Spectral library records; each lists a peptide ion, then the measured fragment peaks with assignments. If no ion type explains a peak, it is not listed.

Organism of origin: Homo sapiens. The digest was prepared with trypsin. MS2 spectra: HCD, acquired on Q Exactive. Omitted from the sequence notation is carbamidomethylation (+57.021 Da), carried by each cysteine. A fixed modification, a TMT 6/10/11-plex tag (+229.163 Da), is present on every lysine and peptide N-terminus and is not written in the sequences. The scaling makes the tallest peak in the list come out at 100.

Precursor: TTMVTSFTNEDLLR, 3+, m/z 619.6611
120.081 87 immonium F
158.092 8 y1-NH3
175.119 56 y1
216.098 9 int(TN)
230.170 100 whole tag
244.093 10 int(NE)
271.176 10 y2-NH3
288.203 11 y2
331.218 13 b1
401.287 36 y3
432.266 48 b2
516.312 20 y4
535.311 17 a3
563.307 99 b3
634.381 12 a4
645.356 11 y5
662.375 37 b4
742.373 10 y6-NH3
745.412 20 b5-H2O
759.401 28 y6
763.424 16 b5
832.443 20 b6-H2O
850.456 11 b6
860.449 37 y7
1007.516 13 y8
1094.548 10 y9
Confidence: secure

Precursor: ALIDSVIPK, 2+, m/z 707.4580
230.170 48 whole tag
273.212 10 a1
284.124 3 int(DSV-H2O)
301.208 32 b1
302.134 2 int(DSV)
376.276 21 y1
386.296 9 a2
414.291 32 b2
415.219 1 int(IDSV)
473.329 100 y2
499.381 2 a3
527.376 13 b3
586.413 13 y3
642.403 35 b4
685.486 1 y4
698.454 2 prec-H2O(2+)
701.439 2 a5
711.426 5 b5-H2O
729.436 28 b5
772.512 10 y5
800.508 9 a6
810.493 10 b6-H2O
828.503 33 b6
887.541 7 y6
913.594 2 a7
941.588 20 b7
1000.626 2 y7
1113.715 2 y8
Confidence: secure

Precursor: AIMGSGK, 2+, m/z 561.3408
230.170 100 whole tag
273.212 11 a1
301.207 23 b1
376.275 26 y1
386.296 6 a2
414.291 13 b2
433.297 2 y2
545.331 7 b3
577.351 11 y4
689.381 2 b5
708.392 13 y5
821.477 8 y6
Confidence: probable